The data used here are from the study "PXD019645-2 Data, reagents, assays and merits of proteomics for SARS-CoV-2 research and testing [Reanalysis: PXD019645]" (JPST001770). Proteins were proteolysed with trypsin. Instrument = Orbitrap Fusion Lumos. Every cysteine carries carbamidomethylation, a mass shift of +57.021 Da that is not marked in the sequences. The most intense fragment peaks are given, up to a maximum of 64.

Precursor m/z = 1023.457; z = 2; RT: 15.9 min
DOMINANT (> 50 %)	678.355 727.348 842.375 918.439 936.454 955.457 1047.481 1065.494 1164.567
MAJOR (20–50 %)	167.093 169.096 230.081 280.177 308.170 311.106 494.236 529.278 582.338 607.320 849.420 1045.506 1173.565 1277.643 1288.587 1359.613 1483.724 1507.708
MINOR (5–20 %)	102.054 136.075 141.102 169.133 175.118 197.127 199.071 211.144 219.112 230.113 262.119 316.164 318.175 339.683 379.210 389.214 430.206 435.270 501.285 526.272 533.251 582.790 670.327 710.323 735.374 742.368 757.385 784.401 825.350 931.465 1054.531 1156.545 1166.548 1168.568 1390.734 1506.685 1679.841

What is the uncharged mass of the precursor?
2044.899 Da, obtained as 2 × (m/z − 1.00728).

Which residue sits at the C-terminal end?
R (arginine).

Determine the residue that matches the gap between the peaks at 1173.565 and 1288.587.
The distance between the peaks is 115.022, which fits the residue mass of aspartate (D), 115.027.

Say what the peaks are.
y1 +R: 175.118
y3 +LF: 435.270
y4 +F: 582.338
y6 +SD: 784.401
y7 +F: 931.465
y8 +N: 1045.506
y9 +Q: 1173.565
y10 +D: 1288.587
y12 +FA: 1506.685
b2 +YM(ox): 311.106
y9-NH3: 1156.545
imm Y: 136.075

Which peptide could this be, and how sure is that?
YM(ox)TQFADQNFSDFLFR
Certainty: secure

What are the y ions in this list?
y1, y3, y4, y6, y7, y8, y9, y10 and y12.

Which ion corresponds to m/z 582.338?
Peak at m/z 582.338, assigned y4: the last 4 residues (FLFR), charge 1+.

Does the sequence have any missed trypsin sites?
Missed cleavages: none.